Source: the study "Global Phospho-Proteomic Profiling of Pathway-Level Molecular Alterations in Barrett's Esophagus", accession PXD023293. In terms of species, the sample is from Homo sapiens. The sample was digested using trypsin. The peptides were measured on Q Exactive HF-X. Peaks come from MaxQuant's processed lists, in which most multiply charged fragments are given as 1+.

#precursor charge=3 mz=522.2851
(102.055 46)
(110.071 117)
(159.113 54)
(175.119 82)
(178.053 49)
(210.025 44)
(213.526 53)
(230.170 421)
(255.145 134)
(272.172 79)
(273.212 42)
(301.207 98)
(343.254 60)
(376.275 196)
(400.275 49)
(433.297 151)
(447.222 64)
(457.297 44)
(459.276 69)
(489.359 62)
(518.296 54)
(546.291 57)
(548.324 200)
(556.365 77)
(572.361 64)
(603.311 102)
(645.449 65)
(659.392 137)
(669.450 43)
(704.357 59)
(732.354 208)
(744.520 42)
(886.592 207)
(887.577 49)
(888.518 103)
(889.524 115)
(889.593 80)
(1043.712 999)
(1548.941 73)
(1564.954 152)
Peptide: [TMT6plex]-GC[Carbamidomethyl]VGEVSVN[Deamidated]GK[TMT6plex] (99%)
Theoretical neutral mass: 1563.8332 Da | Intensity explained: 32% | Backbone bonds with an ion: 7 of 10 | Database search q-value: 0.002 | Organism: Homo sapiens | Observed mass: 1563.833 Da
Ions assigned:
  230.170 intact tag
  732.354 b(5)
  548.324 y(3)
  376.275 y(1)
  433.297 y(2)
  603.311 b(4)
  447.222 b(2)
  704.357 a(5)
  546.291 b(3)
  518.296 a(3)
  102.055 imm E